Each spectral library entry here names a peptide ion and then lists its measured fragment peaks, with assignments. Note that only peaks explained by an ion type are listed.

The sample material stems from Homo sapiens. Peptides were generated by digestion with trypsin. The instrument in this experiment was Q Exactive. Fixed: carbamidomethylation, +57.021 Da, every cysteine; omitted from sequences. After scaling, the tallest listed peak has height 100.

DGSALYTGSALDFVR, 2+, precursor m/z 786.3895
(242.08,3) (b3-H2O) / (260.09,2) (b3) / (313.11,5) (b4-H2O) / (331.13,3) (b4) / (416.21,1) (a5) / (421.26,4) (y3) / (444.20,1) (b5) / (536.28,1) (y4) /
(807.44,6) (y7) / (864.46,33) (y8) / (965.51,60) (y9) / (1128.57,100) (y10) / (1241.65,23) (y11)
Estimated probability: 99%

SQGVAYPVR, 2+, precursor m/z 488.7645
(175.12,4) (y1) / (199.07,1) (b2-NH3) / (216.10,5) (b2) / (273.12,4) (b3) / (354.21,4) (y3-NH3) / (371.24,5) (y3) / (534.30,11) (y4) / (605.34,38) (y5) /
(704.41,10) (y6) / (761.43,100) (y7)
Estimated probability: 99%

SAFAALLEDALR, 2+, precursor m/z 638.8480
(120.08,7) (imm(F)) / (175.12,3) (y1) / (219.11,2) (internal AF) / (290.15,2) (internal AFA) / (306.15,3) (b3) / (359.24,9) (y3) / (430.21,3) (b5-H2O) / (448.22,4) (b5) /
(474.27,6) (y4) / (603.31,18) (y5) / (716.40,51) (y6) / (829.48,70) (y7) / (900.52,100) (y8) / (971.55,44) (y9)
Estimated probability: 99%

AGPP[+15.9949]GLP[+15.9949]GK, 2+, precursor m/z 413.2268
(127.09,1) (internal GP-CO) / (147.11,1) (y1) / (155.08,1) (internal GP) / (171.08,1) (internal P[+15.9949]G) / (204.13,1) (y2) / (284.16,2) (internal P[+15.9949]GL) / (299.17,3) (y3-H2O) / (300.67,7) (y6^2) /
(317.18,31) (y3) / (349.20,28) (y7^2) / (381.21,5) (internal PP[+15.9949]GL) / (397.21,1) (internal P[+15.9949]GLP[+15.9949]) / (430.27,2) (y4) / (487.29,5) (y5) / (551.28,5) (internal PP[+15.9949]GLP[+15.9949]G) / (600.34,100) (y6) /
(697.39,14) (y7) / (754.41,3) (y8)
Estimated probability: 90%